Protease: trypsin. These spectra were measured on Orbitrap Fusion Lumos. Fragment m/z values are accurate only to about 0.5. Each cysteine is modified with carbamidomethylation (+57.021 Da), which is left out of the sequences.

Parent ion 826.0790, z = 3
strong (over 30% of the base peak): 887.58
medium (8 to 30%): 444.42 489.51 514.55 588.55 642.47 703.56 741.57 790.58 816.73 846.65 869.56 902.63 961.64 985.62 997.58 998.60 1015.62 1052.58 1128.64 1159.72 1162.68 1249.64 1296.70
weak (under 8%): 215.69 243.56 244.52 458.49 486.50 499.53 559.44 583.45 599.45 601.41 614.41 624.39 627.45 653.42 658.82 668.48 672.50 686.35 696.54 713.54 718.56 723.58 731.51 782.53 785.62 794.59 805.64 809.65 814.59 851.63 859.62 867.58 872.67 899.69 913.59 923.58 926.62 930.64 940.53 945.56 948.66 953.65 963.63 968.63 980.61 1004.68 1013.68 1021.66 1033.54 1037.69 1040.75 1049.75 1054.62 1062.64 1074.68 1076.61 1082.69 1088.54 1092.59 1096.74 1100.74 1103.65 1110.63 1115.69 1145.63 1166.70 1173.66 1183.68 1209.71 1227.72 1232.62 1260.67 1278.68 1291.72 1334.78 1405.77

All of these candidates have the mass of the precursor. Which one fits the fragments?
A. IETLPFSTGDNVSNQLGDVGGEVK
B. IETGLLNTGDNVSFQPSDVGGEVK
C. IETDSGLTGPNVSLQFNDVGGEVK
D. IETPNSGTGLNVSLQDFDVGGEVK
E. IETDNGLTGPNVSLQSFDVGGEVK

Option: B; peptide: IETGLLNTGDNVSFQPSDVGGEVK. Matched fragment ions of the b and y series: 8 for A, 17 for B, 6 for C, 8 for D and 8 for E.

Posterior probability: 0.99
Interpreted peaks:
- 444.42: y9++
- 489.51: y5+
- 514.55: b5+
- 588.55: y6+
- 627.45: b6+
- 703.56: y7+
- 741.57: b7+
- 790.58: y8+
- 869.56: y9-H2O+
- 887.58: y9+
- 899.69: b9+
- 985.62: b19-H2O++
- 997.58: b10-NH3+ or y10-H2O+
- 998.60: y10-NH3+
- 1015.62: y10+
- 1128.64: b11+
- 1162.68: y11+
- 1227.72: b12+
- 1249.64: y12+
- 1296.70: b13-H2O+